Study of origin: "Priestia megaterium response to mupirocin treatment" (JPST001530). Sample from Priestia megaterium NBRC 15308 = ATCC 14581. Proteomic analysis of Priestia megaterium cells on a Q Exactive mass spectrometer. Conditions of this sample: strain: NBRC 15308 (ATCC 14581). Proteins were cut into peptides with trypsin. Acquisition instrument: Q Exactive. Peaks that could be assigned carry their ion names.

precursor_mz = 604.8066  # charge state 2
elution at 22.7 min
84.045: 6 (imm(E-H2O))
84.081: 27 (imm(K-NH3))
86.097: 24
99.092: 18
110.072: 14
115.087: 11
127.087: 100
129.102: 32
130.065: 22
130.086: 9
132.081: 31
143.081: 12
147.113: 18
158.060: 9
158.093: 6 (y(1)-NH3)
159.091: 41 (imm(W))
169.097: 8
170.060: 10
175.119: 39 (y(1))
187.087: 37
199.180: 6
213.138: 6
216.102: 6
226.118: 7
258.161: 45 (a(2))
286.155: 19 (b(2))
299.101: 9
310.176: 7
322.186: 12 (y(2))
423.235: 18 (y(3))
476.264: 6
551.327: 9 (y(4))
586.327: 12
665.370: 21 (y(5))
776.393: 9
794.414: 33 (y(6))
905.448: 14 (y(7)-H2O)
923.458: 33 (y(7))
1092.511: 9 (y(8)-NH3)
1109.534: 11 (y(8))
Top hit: VWEENKTFR - 0.99
Monoisotopic mass: 1207.5986 Da
Mass error: +0.1 ppm
Protein: Leucine--tRNA ligase (leuS, A0A0B6AX58)
Protein's organism: Priestia megaterium
Observed mass: 1207.599 Da
Residues whose order the peaks leave open: none